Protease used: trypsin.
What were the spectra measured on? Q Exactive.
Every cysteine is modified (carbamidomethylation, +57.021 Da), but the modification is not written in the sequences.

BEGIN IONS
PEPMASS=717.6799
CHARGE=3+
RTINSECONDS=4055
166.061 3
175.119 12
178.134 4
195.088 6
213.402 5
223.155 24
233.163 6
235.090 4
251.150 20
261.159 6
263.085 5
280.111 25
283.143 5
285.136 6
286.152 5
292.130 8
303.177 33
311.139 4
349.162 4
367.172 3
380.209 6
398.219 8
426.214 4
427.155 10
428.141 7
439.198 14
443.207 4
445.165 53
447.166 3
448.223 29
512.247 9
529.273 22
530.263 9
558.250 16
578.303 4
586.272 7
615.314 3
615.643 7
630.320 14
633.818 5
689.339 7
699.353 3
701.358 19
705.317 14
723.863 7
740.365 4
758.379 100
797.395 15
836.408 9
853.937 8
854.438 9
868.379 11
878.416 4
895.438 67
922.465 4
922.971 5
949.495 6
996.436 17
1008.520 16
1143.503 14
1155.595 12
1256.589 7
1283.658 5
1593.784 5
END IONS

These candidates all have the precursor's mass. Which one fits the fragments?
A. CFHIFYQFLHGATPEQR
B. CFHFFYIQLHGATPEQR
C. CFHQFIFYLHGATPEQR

The answer is CFHIFYQFLHGATPEQR, option A. Count the b and y ions that match: 24 for A, 14 for B and 14 for C.

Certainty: 99%
Matched peaks:
758.379	y7
895.438	y8
445.165	b3
303.177	y2
448.223	y8^2+
280.111	a2
223.155	internal HI-CO
529.273	y4
251.150	internal HI
701.358	y6
996.436	b7
558.250	b4
1008.520	y9
797.395	y13^2+
439.198	internal FYQ
1143.503	b8
705.317	b5
630.320	y5
175.119	y1
1155.595	y10
868.379	b6
427.155	b3-H2O
854.438	y14^2+ iso1
512.247	y4-NH3
398.219	internal FHI
292.130	internal YQ
853.937	y14^2+
1256.589	b9
723.863	y12^2+
615.643	y15^3+ iso1
261.159	internal IF
195.088	internal HG
285.136	internal FH
233.163	internal IF-CO
633.818	y11-NH3^2+
1283.658	y11
286.152	y2-NH3
922.971	y15^2+ iso1
283.143	internal FY-CO
1593.784	y13
578.303	y10^2+
740.365	y7-H2O
878.416	y8-NH3
922.465	y15^2+
311.139	internal FY
367.172	internal HGAT
615.314	y15^3+